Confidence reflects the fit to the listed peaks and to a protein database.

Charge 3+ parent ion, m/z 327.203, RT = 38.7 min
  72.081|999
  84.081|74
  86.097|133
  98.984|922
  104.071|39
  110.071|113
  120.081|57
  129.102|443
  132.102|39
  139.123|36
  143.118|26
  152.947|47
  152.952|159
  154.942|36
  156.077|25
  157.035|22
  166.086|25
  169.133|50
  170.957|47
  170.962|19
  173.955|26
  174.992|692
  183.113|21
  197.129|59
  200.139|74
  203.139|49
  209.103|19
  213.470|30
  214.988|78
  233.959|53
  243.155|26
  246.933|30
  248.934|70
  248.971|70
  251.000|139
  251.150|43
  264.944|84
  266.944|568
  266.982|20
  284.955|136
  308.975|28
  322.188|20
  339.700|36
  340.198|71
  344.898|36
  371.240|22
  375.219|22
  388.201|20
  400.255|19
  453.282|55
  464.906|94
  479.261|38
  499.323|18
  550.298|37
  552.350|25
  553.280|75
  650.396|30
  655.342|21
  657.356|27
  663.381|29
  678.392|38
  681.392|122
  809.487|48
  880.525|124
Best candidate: VAKEVLHAL
Probability: 99%
Theoretical neutral mass: 978.5862 Da
Cleavages seen: 8 of 8
From protein: m-AAA protease-interacting protein 1, mitochondrial (MAIP1, Q8WWC4)
Position in protein: 171-179
Species: Homo sapiens
Order not shown by the fragments: none
Interpreted peaks: {"y1": 132.102, "y2": 203.139, "y3": 340.198, "y4": 453.282, "y5": 552.350, "y6": 681.392, "y7": 809.487, "y8": 880.525, "y3-H2O": 322.188, "y6-H2O": 663.381, "a2": 143.118, "int. EVLH": 479.261, "immonium V": 72.081, "immonium K-NH3": 84.081, "immonium L/I": 86.097, "immonium H": 110.071}

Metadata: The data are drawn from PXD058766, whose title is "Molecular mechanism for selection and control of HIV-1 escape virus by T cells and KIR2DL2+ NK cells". Species listed for the study: Homo sapiens and Human immunodeficiency virus 1. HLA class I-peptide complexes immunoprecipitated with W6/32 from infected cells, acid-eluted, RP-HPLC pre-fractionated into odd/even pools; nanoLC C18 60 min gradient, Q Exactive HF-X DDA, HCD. Recorded for this sample: strain: CD4.221-C*12:02; material: B lymphoblastoid cells; treatment: HIV-1 NL4-3 PolV472A infection; genotype: virus Pol V472A mutant; time: 3 days post infection; extract: HLA class I peptides (W6/32 immunoprecipitation); fraction: odd fraction pool. Note that the peptides were measured with no protease digestion.